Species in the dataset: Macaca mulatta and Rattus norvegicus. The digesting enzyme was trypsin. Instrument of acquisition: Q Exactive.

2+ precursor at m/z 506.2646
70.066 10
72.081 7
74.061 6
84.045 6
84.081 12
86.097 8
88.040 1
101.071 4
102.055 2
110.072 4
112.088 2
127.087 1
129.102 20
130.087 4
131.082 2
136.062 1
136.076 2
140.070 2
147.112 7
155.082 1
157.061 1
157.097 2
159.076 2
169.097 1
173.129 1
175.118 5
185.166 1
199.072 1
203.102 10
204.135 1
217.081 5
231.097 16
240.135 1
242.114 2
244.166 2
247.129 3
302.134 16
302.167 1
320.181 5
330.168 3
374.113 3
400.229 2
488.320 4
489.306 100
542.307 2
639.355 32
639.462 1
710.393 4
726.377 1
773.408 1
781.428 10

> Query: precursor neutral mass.
First m/z − 1.00728, then × 2: 1010.515 Da.

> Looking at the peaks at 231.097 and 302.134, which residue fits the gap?
A difference of 71.037 is observed; it matches alanine (A), residue mass 71.037.

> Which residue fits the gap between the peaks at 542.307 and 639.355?
The step is 97.048; proline (P) has residue mass 97.053 and matches it.

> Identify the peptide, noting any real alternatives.
1) TEAAPAAPQR: 99%

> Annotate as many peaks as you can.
{"175.12": "y1 +R", "400.23": "y3 +PQ", "542.31": "y5 +AA", "639.36": "y6 +P", "320.18": "y6^2", "710.39": "y7 +A", "781.43": "y8 +A", "231.10": "b2 +TE", "302.13": "b3 +A", "74.06": "a1", "203.10": "a2", "240.14": "internal-AAP", "70.07": "imm(P)", "84.05": "imm(E-H2O)", "101.07": "imm(Q)", "102.06": "imm(E)", "112.09": "imm(R-NH3)"}

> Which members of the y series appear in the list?
y1, y3, y5, y6, y7 and y8.

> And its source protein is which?
BAG family molecular chaperone regulator 3 (BAG3, H9ZFL5, Macaca mulatta), residues 124 to 133 (other genes whose proteins hold it: 1).